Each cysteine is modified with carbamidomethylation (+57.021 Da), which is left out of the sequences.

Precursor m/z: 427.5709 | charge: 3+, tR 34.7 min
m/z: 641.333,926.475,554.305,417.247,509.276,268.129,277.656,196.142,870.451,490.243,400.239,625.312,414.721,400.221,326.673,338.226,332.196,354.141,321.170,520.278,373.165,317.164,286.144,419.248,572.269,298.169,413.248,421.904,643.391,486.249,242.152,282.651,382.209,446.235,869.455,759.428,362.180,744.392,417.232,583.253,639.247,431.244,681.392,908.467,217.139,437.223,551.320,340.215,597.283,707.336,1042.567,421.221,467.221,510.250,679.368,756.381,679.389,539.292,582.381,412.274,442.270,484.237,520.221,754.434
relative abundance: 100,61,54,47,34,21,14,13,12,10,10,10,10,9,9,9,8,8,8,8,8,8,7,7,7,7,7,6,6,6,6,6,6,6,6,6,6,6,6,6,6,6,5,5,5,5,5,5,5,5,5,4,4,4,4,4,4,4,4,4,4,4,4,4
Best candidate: QLLGDISHELR
Match probability: 99%
PTMs: none; Molecular formula: C55H93N17O18; Error: +1.9 ppm; Matched intensity: 53%; Protein: histidine kinase (CCNA_01352, A0A0H3C728); Organism: Caulobacter vibrioides; Residues the ladder does not order: Q1-L2, E9-R11
Peaks accounted for: y3 at 417.247 | y4 at 554.305 | y4(2+) at 277.656 | y5 at 641.333 | y5(2+) at 321.170 | y6 at 754.434 | y7 at 869.455 | y8 at 926.475 | y9(2+) at 520.278 | b2 at 242.152 | y3-17 at 400.221 | y8-18 at 908.467 | b5-18 at 509.276 | b5-17 at 510.250 | SHE internal at 354.141

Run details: The analysed material came from Caulobacter vibrioides NA1000. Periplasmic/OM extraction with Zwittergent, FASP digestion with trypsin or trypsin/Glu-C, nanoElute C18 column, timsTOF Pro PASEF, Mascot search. Sample details: strain: NA1000; medium: PYE. Proteins were subjected to digestion with trypsin. MS used: timsTOF Pro.